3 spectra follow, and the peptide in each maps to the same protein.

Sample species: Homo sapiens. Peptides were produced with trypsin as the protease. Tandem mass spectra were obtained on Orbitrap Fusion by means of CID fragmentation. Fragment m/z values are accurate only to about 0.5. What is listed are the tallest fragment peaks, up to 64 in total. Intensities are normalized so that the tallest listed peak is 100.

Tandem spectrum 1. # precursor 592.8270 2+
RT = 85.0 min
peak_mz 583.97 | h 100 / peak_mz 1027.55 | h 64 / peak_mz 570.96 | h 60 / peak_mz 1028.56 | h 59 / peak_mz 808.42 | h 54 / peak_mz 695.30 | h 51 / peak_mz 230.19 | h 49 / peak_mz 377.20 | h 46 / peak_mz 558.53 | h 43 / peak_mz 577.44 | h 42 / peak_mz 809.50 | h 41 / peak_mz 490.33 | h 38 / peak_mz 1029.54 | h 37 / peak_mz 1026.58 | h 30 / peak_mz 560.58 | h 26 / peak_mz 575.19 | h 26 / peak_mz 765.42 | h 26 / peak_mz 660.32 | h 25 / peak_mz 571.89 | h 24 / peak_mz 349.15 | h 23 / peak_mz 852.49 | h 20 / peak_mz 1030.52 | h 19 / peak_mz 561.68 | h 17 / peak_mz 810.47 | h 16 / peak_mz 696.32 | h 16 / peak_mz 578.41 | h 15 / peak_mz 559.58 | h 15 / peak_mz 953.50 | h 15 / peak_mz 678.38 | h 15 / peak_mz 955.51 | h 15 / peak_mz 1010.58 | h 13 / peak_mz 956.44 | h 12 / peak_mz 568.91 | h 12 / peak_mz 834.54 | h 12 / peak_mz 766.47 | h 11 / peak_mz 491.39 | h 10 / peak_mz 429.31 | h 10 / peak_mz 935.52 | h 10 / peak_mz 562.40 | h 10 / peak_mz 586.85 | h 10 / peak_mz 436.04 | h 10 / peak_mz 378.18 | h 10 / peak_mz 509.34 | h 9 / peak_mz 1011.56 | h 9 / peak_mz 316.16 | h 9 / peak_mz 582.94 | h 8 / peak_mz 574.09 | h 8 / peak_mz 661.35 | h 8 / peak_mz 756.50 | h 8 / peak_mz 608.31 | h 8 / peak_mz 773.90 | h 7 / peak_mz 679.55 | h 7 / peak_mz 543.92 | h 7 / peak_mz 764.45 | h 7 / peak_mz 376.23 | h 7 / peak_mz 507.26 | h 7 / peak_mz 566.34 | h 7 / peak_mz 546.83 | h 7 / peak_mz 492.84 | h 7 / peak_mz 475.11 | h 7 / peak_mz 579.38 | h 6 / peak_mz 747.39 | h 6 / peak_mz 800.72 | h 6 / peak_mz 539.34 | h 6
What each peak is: 507.26 y5; 608.31 y6; 695.30 y7; 808.42 y8; 377.20 b1; 490.33 b2; 577.44 b3; 678.38 b4; 765.42 b5; 852.49 b6; 953.50 b7; 1010.58 b8; 316.16 y3-NH3; 660.32 b4-H2O; 747.39 b5-H2O; 834.54 b6-H2O; 935.52 b7-H2O; 349.15 a1; 583.97 precursor-H2O++; 378.18 b1 iso1; 491.39 b2 iso1; 578.41 b3 iso1; 661.35 b4-H2O iso1; 679.55 b4 iso1; 696.32 y7 iso1; 766.47 b5 iso1; 1011.56 b8 iso1
Assignment: [TMT6plex]-FLSTSSTGR
Probability correct: 99%

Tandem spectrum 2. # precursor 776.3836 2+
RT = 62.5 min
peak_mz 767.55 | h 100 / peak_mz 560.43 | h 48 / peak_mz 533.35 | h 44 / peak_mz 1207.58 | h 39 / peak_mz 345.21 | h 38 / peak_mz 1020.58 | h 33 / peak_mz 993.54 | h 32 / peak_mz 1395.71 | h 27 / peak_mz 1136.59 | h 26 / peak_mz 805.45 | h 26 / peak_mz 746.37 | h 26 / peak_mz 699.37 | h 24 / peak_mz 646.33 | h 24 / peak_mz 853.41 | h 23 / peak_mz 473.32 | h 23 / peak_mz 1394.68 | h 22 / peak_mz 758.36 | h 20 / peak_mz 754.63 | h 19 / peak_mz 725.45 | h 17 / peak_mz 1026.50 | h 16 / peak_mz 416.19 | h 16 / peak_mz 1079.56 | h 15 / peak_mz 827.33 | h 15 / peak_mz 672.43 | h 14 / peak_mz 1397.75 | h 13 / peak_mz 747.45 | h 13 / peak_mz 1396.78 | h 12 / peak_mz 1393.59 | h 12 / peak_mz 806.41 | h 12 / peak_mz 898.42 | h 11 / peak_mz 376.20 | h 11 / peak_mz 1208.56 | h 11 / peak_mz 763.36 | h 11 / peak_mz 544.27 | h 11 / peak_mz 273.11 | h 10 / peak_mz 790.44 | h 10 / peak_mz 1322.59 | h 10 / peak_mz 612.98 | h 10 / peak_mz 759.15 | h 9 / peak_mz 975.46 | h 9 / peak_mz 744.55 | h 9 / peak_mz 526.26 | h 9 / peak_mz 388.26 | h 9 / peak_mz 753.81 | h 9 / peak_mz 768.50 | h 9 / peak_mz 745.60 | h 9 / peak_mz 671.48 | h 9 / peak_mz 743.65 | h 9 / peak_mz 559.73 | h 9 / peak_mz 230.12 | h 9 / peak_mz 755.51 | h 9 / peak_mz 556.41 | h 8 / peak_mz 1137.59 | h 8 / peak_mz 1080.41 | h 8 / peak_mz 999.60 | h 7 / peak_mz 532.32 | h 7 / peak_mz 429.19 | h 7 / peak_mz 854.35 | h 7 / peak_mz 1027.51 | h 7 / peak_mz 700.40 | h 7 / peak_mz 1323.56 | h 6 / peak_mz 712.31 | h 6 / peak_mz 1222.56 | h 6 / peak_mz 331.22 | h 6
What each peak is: 526.26 y4; 725.45 y6; 853.41 y7; 1079.56 y9; 1136.59 y10; 1207.58 y11; 345.21 b1; 416.19 b2; 473.32 b3; 699.37 b5; 827.33 b6; 898.42 b7; 1026.50 b8; 388.26 a2; 767.55 precursor-H2O++; 700.40 b5 iso1; 854.35 y7 iso1; 1027.51 b8 iso1; 1080.41 y9 iso1; 1137.59 y10 iso1; 1208.56 y11 iso1
Assignment: [TMT6plex]-DAGPEQAQTSYR
Probability correct: 99%

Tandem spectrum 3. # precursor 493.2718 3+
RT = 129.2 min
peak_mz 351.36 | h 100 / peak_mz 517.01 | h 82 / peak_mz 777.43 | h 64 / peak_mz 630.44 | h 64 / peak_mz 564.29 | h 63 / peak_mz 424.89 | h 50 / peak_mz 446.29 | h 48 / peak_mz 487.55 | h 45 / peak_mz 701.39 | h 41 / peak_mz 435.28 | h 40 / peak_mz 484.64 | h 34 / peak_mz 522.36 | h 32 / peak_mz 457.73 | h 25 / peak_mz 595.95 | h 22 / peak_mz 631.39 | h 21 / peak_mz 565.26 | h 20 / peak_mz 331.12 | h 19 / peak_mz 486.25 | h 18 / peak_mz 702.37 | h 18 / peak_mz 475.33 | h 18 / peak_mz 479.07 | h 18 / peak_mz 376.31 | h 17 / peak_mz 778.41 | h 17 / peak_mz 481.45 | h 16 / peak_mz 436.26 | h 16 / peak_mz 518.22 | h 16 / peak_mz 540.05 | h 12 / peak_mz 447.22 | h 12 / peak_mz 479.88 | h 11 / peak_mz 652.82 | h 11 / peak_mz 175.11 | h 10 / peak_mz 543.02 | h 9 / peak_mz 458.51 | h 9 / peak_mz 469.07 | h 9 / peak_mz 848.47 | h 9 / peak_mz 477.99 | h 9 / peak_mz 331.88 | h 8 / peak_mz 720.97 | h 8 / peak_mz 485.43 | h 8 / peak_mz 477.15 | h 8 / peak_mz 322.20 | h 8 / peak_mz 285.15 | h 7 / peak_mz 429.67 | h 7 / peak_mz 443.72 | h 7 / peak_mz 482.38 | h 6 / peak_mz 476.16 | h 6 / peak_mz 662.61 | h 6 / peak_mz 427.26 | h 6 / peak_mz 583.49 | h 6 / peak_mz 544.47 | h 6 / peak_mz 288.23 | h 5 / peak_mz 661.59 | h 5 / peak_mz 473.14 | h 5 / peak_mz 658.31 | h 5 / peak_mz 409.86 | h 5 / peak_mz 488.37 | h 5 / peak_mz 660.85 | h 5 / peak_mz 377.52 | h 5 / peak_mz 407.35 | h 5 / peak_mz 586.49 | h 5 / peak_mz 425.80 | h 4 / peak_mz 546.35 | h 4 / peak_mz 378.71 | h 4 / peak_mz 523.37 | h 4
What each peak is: 175.11 y1; 288.23 y2; 435.28 y3; 564.29 y4; 701.39 y5; 351.36 y5++; 848.47 y6; 424.89 y6++; 481.45 y7++; 517.01 y8++; 331.12 b1; 446.29 b2; 630.44 b4; 777.43 b5; 457.73 b6++; 522.36 b7++; 595.95 b8++; 652.82 b9++; 546.35 y4-H2O; 487.55 precursor-H2O+++; 436.26 y3 iso1; 447.22 b2 iso1; 565.26 y4 iso1; 631.39 b4 iso1; 702.37 y5 iso1; 778.41 b5 iso1
Assignment: [TMT6plex]-TDALFHEFLR
Probability correct: 99%

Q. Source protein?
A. Voltage-dependent calcium channel beta subunit-associated regulatory protein (CBARP, Q8N350).

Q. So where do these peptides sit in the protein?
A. FLSTSSTGR (122-130), DAGPEQAQTSYR (424-435), TDALFHEFLR (546-555).

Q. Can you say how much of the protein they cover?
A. 4% of the protein: 31 of 705 residues.